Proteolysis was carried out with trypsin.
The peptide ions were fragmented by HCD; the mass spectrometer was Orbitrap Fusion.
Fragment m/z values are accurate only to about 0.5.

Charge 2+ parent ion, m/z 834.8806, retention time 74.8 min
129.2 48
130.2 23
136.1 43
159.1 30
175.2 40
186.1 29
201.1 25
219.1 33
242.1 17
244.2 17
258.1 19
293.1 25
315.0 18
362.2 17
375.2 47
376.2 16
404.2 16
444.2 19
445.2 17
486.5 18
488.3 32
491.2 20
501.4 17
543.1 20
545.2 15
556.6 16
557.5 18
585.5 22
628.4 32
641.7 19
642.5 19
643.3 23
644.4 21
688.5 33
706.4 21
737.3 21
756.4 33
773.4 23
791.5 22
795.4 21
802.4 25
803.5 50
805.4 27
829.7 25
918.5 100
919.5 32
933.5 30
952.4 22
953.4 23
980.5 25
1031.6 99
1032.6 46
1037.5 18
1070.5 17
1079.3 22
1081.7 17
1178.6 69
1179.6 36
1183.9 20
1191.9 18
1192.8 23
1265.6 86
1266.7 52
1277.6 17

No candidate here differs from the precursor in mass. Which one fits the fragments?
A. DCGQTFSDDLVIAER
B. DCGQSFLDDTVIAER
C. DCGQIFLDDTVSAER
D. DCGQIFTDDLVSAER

Answer: B
Ion types: b and y; matched: 6 for A, 12 for B, 5 for C and 5 for D.

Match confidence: secure
Fragment ions:
m/z 175.2: y1
m/z 201.1: b2-H2O
m/z 219.1: b2
m/z 258.1: b3-H2O
m/z 375.2: y3
m/z 376.2: y3 13C
m/z 404.2: b4
m/z 488.3: y4
m/z 491.2: b5
m/z 688.5: y6
m/z 803.5: y7
m/z 918.5: y8
m/z 919.5: y8 13C
m/z 953.4: a9
m/z 1031.6: y9
m/z 1032.6: y9 13C
m/z 1178.6: y10
m/z 1179.6: y10 13C
m/z 1265.6: y11
m/z 1266.7: y11 13C
m/z 1277.6: b12-NH3